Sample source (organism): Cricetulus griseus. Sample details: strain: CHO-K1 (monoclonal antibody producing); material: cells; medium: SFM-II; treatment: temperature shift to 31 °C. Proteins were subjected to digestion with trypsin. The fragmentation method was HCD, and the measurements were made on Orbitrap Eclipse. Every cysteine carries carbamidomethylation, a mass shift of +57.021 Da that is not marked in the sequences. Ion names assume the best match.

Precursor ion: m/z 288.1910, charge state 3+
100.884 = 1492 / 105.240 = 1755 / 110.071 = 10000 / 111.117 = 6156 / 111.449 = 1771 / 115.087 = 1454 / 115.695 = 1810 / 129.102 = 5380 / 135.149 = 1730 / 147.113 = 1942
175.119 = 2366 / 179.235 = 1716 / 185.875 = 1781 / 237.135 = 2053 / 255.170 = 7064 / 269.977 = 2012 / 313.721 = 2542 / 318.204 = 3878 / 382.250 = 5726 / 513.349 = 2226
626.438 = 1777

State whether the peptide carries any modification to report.
None to report.

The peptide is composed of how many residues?
7 residues.

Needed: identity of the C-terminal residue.
K, lysine.

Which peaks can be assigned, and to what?
y1 +K (147.11) | y4 +RPL (513.35) | y5 +L (626.44) | y5++ (313.72) | y6++ +H (382.25) | y6+++ (255.17) | b2 +VH (237.14) | y1-H2O (129.10) | imm(H) (110.07)

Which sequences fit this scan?
VHLRPLK (confidence 99%)